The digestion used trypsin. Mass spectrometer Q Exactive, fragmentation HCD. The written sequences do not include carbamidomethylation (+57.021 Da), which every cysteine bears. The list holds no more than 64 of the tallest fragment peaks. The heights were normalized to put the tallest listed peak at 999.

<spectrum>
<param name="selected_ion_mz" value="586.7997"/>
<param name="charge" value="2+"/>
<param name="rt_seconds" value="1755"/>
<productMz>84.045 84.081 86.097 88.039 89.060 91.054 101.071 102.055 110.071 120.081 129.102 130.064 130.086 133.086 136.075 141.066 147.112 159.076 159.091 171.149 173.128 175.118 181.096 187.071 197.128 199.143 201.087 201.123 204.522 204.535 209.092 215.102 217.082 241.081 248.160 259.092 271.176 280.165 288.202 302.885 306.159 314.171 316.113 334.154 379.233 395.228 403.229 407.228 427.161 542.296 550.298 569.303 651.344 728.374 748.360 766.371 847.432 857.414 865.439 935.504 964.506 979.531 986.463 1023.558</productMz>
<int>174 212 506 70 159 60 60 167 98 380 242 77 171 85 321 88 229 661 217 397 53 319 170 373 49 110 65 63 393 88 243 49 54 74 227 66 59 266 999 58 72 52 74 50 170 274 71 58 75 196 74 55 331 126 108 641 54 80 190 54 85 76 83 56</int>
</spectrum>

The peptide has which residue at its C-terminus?
Residue: arginine (R).

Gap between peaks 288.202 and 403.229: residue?
The observed gap, 115.027, agrees with the residue mass of aspartate (D), 115.027.

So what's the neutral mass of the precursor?
Neutral mass = 2 × (m/z − 1.00728) = 1171.585 Da.

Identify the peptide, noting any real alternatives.
[Gln->pyro-Glu]-QPVVDTFDIR (99%)

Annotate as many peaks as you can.
y(1)	175.12
y(2)	288.20
y(3)	403.23
y(4)	550.30
y(5)	651.34
y(6)	766.37
y(7)	865.44
y(8)	964.51
b(2)	209.09
b(4)	407.23
y(2)-NH3	271.18
y(6)-H2O	748.36
y(7)-H2O	847.43
a(1)	84.05
a(2)	181.10
a(3)	280.17
a(4)	379.23
internal VV-CO	171.15
internal PV	197.13
internal VV	199.14
internal VD	215.10
internal DT	217.08
internal VVD	314.17
L/I immonium	86.10
D immonium	88.04
Q immonium	101.07
F immonium	120.08

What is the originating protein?
Histone-arginine methyltransferase CARM1 (Carm1, Q9WVG6), residues 338 to 347.